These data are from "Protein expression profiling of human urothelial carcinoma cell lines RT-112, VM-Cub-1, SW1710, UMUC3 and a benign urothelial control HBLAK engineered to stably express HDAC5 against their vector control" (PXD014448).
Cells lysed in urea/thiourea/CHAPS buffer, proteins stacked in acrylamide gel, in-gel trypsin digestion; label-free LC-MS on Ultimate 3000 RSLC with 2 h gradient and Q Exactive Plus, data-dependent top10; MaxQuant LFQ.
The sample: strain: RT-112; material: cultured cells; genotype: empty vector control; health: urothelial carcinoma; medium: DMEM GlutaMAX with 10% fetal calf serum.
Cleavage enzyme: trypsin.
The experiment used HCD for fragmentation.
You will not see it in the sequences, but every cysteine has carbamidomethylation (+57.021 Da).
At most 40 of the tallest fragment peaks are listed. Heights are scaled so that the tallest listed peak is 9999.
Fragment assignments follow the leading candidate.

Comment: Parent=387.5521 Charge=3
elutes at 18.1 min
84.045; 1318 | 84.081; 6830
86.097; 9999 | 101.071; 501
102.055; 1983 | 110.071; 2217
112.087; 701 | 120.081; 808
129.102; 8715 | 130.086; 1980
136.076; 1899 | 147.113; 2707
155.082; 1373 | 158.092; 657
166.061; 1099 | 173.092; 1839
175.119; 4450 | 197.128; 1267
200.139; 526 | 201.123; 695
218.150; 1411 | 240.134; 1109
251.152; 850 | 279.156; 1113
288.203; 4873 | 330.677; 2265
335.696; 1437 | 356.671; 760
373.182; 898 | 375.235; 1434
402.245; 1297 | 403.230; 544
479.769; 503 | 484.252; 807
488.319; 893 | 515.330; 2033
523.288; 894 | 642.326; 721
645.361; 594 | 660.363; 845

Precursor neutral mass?
Computed: 1159.634 Da. Method: (m/z − 1.00728) × 3.

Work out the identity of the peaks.
175.119 [y1 +R], 288.203 [y2 +L], 375.235 [y3 +S], 488.319 [y4 +L], 660.363 [y6 +GD], 373.182 [b3 +RTD], 158.092 [y1-NH3], 484.252 [b4-NH3], 84.081 [Imm-K-NH3], 86.097 [Imm-L/I], 112.087 [Imm-R-NH3]

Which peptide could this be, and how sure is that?
RTDKGDLSLR, very strong

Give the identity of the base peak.
The peak at m/z 86.097 is Imm-L/I: the immonium ion of leucine or isoleucine.

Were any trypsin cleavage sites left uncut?
Yes, 2; the enzyme did not cut after R1 and K4.

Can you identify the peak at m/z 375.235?
You are looking at y3 at m/z 375.235, which corresponds to the last 3 residues (SLR), charge 1+.

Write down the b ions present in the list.
b3.